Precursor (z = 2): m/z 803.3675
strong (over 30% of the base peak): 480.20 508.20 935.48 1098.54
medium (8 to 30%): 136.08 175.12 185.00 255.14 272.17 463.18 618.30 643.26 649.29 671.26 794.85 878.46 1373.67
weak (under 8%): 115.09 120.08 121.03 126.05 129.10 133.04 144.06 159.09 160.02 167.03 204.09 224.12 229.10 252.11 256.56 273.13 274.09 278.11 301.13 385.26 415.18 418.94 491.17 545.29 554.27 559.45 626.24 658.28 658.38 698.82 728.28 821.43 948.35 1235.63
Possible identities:
1. C(+57.02)IN(-17.03)HYGGYLC(+57.02)LPR (medium)
Neutral mass: 1604.720 Da
Matched peaks: 175.12 y1, 272.17 y2, 385.26 y3, 545.29 y4, 821.43 y6, 878.46 y7, 935.48 y8, 1098.54 y9, 618.30 y10++, 508.20 b4, 671.26 b5, 728.28 b6, 255.14 y2-NH3, 491.17 b4-NH3, 133.04 a1, 480.20 a4, 643.26 a5, 794.85 precursor-NH3++, 273.13 int HY-CO, 278.11 int YGG, 301.13 int HY, 136.08 imm. Y

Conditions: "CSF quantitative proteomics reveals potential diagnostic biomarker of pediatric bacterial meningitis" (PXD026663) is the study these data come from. The sample under study is from Homo sapiens. CSF 50 ul, RapigestSF denaturation, DTT reduction, IAM alkylation, overnight trypsin digestion, desalting; nanoLC (EASY-nLC 1000) Q Exactive Plus, 120 min gradient, DDA HCD. For digestion, trypsin was used. The peak lists were processed by MaxQuant, which moves fragments of known charge to their 1+ m/z.